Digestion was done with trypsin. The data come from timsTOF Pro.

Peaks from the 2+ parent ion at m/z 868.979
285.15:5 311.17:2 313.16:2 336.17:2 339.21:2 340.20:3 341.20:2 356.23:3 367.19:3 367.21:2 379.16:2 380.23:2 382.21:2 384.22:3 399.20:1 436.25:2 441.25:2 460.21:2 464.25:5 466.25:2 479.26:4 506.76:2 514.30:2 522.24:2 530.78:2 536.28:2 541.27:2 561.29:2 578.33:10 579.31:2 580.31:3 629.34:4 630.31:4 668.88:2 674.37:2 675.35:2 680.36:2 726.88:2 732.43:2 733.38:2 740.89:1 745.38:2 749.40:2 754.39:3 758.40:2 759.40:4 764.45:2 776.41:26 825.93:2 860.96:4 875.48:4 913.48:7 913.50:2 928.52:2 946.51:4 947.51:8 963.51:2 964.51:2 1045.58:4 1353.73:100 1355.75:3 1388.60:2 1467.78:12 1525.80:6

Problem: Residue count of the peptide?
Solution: It contains 16 residues.

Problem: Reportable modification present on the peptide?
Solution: No, there is none to report.

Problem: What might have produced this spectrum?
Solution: VIGNPPNVAVPTHFFK
Confidence: confident, 99%

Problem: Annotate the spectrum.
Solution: 441.25 y3, 776.41 y6, 875.48 y7, 946.51 y8, 1045.58 y9, 580.31 y10++, 1353.73 y12, 1467.78 y13, 384.22 b4, 578.33 b6, 561.29 y4-NH3, 758.40 y6-H2O, 928.52 y8-H2O, 754.39 y14-NH3++, 367.19 b4-NH3, 464.25 b5-NH3, 674.37 b7-H2O, 675.35 b7-NH3, 356.23 a4, 311.17 int PNV, 336.17 int PTH, 382.21 int IGNP, 479.26 int PPNVA